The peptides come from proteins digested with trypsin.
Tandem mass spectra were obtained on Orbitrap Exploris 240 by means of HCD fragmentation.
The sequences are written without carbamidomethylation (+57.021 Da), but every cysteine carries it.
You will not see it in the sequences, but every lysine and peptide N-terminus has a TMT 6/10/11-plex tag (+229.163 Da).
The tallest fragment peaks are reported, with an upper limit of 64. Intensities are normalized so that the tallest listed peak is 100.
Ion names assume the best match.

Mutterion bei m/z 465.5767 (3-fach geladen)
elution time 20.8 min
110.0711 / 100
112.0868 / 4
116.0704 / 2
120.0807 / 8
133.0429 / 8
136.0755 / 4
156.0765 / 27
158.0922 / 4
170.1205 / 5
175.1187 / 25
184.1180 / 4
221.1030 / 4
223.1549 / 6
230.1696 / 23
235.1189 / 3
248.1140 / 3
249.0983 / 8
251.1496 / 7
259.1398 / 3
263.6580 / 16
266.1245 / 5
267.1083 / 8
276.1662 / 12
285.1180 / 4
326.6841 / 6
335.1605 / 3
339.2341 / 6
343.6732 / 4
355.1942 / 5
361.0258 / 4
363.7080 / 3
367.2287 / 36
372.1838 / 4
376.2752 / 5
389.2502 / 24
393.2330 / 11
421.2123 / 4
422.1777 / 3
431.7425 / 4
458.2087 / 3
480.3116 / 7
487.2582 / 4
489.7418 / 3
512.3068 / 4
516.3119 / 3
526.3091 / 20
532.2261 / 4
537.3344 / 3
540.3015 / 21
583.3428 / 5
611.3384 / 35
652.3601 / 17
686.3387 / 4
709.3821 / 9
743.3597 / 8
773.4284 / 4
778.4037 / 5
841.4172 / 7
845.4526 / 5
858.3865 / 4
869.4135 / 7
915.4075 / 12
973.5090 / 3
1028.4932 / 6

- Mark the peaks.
  110.0711 is Imm-H; 367.2287 is b1+; 175.1187 is y1+; 389.2502 is y3+; 230.1696 is cleaved tag; 526.3091 is y4+; 652.3601 is b4+; 263.6580 is y4++; 276.1662 is y2+; 915.4075 is y8+; 709.3821 is b5+; 133.0429 is Imm-C(cam); 743.3597 is y6+; 841.4172 is a6+; 480.3116 is b2+; 251.1496 is internal HL; 869.4135 is b6+; 339.2341 is a1+; 223.1549 is internal HL-CO; 1028.4932 is y9+; 326.6841 is b4++; 355.1942 is b5++; 112.0868 is Imm-R-NH3; 858.3865 is y7+; 343.6732 is y5++; 686.3387 is y5+; 184.1180 is b1++; 372.1838 is y6++; 158.0922 is y1-NH3+; 259.1398 is y2-NH3+; 537.3344 is b3+; 335.1605 is y5-NH3++; 458.2087 is y8++

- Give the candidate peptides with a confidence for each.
  HIGDGCHLTR
Conf.: high, 99%

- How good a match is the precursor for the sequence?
  The theoretical value, m/z 465.5769, yields a relative error of -0.3 ppm.